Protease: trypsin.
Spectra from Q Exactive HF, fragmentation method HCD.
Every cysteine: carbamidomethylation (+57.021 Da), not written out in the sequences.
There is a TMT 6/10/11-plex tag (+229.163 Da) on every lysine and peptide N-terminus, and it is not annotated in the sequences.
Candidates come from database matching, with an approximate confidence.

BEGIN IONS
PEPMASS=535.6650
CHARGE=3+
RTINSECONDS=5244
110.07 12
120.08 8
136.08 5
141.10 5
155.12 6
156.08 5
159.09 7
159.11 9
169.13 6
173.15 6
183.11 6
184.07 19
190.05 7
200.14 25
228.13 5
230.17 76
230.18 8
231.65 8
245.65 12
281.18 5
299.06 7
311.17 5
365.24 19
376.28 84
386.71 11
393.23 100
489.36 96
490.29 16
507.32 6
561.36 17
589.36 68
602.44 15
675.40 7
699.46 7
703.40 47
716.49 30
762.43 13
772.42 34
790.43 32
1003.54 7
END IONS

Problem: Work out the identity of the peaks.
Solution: 376.28: y1 | 489.36: y2 | 602.44: y3 | 716.49: y4 | 393.23: b1 | 490.29: b2 | 589.36: b3 | 703.40: b4 | 790.43: b5 | 1003.54: b7 | 699.46: y4-NH3 | 772.42: b5-H2O | 365.24: a1 | 561.36: a3 | 675.40: a4 | 762.43: a5 | 200.14: NI-CO internal | 228.13: NI internal | 311.17: PVN internal | 136.08: immonium Y | 230.17: cleaved tag

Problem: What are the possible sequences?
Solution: YPVNSVNILK 0.99

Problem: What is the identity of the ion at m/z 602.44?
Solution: Identity of m/z 602.44: y3 - the last 3 residues (ILK), charge 1+.

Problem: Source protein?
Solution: T-complex protein 1 subunit alpha (TCP1, P17987), residues 190 to 199.

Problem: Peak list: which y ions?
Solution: y1, y2, y3 and y4.

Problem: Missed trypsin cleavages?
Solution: None were missed.